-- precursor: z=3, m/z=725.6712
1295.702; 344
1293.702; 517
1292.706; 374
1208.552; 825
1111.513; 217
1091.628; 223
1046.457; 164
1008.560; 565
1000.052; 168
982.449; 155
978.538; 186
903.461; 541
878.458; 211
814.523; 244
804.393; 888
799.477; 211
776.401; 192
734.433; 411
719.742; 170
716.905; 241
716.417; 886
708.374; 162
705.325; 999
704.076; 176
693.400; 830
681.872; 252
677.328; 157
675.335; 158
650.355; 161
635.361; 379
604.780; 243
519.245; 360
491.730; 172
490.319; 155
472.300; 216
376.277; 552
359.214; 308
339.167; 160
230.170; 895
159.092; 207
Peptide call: [+229.1629]-C[+57.0215]EWVVPEGC[+57.0215]EHM[+15.9949]LAGR (probable)
Calculated mass: 2173.9910 Da
Precursor error: +0.4 ppm
Backbone bonds with an ion: 5 of 15
Protein: Sushi domain-containing protein (A0ABI7W889)
Protein positions: 143-158
Stretches of unproven order: C1-E2, P6-E7, G8-R16
Peaks accounted for:
159.092,immonium W
230.170,intact tag
519.245,b2
677.328,a3
705.325,b3
776.401,a4
804.393,b4
903.461,b5
982.449,y9-CH4SO
1046.457,y9
1208.552,y11-CH4SO

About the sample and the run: Sample source (organism): Felis catus. Recorded for this sample: material: kidney medulla. The proteins were cleaved with trypsin. Acquisition instrument: Orbitrap Fusion Lumos.